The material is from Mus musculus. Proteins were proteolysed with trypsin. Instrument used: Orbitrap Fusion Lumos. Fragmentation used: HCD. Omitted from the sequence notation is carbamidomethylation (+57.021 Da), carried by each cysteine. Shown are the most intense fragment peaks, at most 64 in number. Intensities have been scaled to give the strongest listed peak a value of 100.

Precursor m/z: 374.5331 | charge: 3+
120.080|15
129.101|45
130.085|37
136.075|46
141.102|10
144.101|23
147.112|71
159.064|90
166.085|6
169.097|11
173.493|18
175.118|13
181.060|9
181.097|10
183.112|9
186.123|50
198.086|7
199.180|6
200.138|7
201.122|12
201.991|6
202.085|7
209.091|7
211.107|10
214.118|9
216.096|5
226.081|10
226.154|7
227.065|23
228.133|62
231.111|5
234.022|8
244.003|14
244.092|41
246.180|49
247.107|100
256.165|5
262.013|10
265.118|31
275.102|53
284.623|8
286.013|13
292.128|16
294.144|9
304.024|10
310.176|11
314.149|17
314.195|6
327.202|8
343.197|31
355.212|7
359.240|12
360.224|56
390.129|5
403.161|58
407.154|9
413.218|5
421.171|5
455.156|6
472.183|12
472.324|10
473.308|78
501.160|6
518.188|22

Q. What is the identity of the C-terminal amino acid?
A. Lysine (K).

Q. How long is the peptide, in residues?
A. Peptide length = 9 residues.

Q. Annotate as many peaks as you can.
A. 129.101 is y1-H2O; 130.085 is y1-NH3; 136.075 is Y immonium; 147.112 is y1; 246.180 is y2; 265.118 is a2; 275.102 is b2-H2O; 327.202 is internal LNV; 343.197 is y3-NH3; 360.224 is y3; 403.161 is b3-H2O; 407.154 is internal YQD; 421.171 is b3; 473.308 is y4; 518.188 is b4-H2O

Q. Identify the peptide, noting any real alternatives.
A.
  EYQDLLNVK	very high

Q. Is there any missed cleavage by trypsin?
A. Zero missed sites.